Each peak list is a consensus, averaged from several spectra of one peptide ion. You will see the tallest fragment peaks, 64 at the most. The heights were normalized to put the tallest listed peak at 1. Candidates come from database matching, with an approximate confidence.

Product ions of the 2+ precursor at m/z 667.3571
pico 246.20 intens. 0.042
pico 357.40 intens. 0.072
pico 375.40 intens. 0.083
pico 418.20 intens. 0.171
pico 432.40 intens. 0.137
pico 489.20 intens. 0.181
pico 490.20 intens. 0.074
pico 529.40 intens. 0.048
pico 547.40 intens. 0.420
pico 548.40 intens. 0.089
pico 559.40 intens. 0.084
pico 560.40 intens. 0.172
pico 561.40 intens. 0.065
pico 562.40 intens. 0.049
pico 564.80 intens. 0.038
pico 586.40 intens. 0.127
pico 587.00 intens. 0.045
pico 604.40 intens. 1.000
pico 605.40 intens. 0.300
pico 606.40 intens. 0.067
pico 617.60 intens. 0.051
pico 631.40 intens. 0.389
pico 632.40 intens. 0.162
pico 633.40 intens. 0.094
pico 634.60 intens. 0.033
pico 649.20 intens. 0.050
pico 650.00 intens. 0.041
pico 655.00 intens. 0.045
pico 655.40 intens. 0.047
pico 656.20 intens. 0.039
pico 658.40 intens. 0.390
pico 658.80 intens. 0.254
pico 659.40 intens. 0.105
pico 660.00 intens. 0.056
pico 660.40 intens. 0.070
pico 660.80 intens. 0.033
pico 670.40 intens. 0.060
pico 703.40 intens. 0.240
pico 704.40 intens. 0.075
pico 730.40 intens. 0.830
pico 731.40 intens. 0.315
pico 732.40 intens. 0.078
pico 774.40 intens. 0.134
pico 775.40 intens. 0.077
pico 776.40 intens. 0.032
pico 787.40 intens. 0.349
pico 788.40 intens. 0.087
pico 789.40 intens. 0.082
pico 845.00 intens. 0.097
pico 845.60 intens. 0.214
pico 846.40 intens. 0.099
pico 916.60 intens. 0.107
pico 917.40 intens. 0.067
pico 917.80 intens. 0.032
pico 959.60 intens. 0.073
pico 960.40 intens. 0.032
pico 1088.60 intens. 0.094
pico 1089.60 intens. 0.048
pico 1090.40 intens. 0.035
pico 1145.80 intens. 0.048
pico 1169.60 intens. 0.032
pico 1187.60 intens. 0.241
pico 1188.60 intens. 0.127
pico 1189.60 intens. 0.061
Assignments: y6 = 604.40; y7 = 703.40; y8 = 774.40; y9 = 845.60; y10 = 916.60; b5 = 418.20; b6 = 489.20; b7 = 560.40; b8 = 631.40; b9 = 730.40; y6-H2O = 586.40; prec-H2O^2 = 658.40; b6 iso1 = 490.20; b7 iso1 = 561.40; y6 iso1 = 605.40; b8 iso1 = 632.40; y7 iso1 = 704.40; b9 iso1 = 731.40; y8 iso1 = 775.40; y9 iso1 = 846.40; y10 iso1 = 917.40
Best match: ASTASAAAVLAASSR
Assignment confidence: good, 90%
Chemical formula: C54H96N18O21 | Matched intensity: 58% | Bonds covered: 5 of 14 | Residues whose order the peaks leave open: A1-S5, L10-R15

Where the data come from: The sample comes from Danio rerio. Method used for fragmentation: CID. Fragment masses are of low resolution, good to about 0.5 m/z.